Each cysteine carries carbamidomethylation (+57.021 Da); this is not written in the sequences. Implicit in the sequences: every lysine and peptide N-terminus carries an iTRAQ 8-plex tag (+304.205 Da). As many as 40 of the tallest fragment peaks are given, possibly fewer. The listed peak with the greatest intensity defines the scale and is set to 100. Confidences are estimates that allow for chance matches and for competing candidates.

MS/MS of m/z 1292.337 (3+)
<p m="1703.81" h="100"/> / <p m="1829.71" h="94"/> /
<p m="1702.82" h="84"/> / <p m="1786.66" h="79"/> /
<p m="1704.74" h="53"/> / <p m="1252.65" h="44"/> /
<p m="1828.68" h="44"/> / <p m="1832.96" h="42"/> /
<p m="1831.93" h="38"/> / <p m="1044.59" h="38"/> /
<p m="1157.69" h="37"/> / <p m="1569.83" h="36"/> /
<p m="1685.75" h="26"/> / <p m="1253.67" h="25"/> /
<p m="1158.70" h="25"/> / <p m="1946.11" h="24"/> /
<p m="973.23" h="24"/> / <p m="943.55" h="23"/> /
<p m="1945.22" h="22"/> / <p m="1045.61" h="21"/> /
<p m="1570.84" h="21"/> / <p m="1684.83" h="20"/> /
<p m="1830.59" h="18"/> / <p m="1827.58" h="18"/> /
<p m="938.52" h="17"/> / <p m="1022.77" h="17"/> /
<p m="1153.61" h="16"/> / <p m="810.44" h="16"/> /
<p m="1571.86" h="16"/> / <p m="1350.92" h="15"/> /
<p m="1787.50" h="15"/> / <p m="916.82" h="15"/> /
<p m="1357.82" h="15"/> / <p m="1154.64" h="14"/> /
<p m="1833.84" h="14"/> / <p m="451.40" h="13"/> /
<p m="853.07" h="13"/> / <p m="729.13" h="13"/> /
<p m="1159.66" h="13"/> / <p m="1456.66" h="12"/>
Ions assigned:
m/z 1703.81: b28-H2O 2+
m/z 1702.82: y12
m/z 1252.65: b9
m/z 1831.93: y13 or b14
m/z 1044.59: y6
m/z 1157.69: y7
m/z 1569.83: b12
m/z 1253.67: b9 isotope
m/z 1158.70: y7 isotope
m/z 973.23: b15 2+
m/z 943.55: y5
m/z 1045.61: y6 isotope
m/z 1570.84: b12 isotope
m/z 1684.83: b13
m/z 938.52: b6
m/z 1022.77: y15 2+ or b16 2+
m/z 1153.61: b8 or y17 2+
m/z 810.44: b5
m/z 1350.92: b22-H2O 2+
m/z 916.82: b14 2+ or y13 2+
m/z 1357.82: y9
m/z 451.40: y1
m/z 729.13: b11 2+
m/z 1456.66: b11
Candidates, best first:
#1 STM(ox)VAQSQVGFIDFIVEPTFTVLTDM(ox)TEK, probability 0.99
Formula: C159[13C]14H276N38[15N]2O55S2; Monoisotopic mass: 3873.9882 Da; Matched intensity: 58%; Cleavages seen: 13 of 28; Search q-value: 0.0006; Measured neutral mass: 3873.989 Da

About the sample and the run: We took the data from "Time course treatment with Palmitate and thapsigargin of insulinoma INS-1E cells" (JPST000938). Species sampled: Rattus rattus. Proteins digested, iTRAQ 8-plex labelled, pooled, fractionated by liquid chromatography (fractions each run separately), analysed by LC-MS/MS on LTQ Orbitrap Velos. Conditions of this sample: material: INS-1E insulinoma cells; strain: INS-1E. Protein cleavage by trypsin. Setup: LTQ Orbitrap Velos, CID. Fragments were measured at unit resolution, so match them within 0.5 m/z.